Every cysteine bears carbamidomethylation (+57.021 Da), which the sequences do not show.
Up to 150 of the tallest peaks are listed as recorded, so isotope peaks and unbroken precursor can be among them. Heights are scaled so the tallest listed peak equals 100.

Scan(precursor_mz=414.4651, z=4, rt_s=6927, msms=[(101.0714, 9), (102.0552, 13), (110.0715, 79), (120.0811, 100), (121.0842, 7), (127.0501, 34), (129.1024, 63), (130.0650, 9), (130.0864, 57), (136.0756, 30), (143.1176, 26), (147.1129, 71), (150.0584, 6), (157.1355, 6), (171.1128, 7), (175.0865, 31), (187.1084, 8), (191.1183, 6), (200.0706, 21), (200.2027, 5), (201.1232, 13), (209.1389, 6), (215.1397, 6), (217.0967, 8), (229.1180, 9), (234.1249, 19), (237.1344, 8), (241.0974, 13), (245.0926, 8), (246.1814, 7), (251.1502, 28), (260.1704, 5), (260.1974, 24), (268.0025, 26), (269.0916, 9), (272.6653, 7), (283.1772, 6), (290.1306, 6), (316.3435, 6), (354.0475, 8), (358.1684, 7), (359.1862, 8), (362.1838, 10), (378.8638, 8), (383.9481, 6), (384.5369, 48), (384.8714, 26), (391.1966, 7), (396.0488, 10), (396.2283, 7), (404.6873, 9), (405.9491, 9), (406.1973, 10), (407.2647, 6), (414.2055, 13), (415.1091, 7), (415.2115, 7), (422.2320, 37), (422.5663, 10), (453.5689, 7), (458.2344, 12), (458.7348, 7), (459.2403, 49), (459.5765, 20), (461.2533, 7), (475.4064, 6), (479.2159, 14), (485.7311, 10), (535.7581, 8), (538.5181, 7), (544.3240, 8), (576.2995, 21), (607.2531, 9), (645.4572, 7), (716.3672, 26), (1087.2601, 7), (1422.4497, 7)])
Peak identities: Imm-Q at 101.0714, Imm-E at 102.0552, Imm-H at 110.0715, Imm-F at 120.0811, Imm-F iso1 at 121.0842, y1-H2O at 129.1024, y1-NH3 at 130.0864, int(VA-CO) at 143.1176, y1 at 147.1129, int(VA) at 171.1128, int(HV-CO) at 209.1389, a2 at 234.1249, int(HV) at 237.1344, b2-NH3 at 245.0926, int(LH) at 251.1502, y2 at 260.1974, y4 2+ at 272.6653, y10 3+ at 384.5369, y10 3+ iso1 at 384.8714, y3 at 407.2647, y11 3+ at 422.2320, y11 3+ iso1 at 422.5663, y8 2+ at 458.2344, y8 2+ iso1 at 458.7348, y4 at 544.3240, y10 2+ at 576.2995, y6 at 716.3672
Possible identities:
1) NFELHVAQGDHFIK (99%)
Modifications: none; Formula: C76H111N21O21; Calculated monoisotopic mass: 1653.8263 Da; Mass error: +3.0 ppm; Explained intensity: 57%; Cleavages seen: 8 of 13; Protein match: Thioredoxin domain-containing protein 5 (TXNDC5, Q8NBS9); Taxon: Homo sapiens

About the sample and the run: Sample origin: Homo sapiens. Experimental condition: material: colorectal tissue, microdissected cells (FFPE); clinical group: cancer. Fragmentation used: HCD.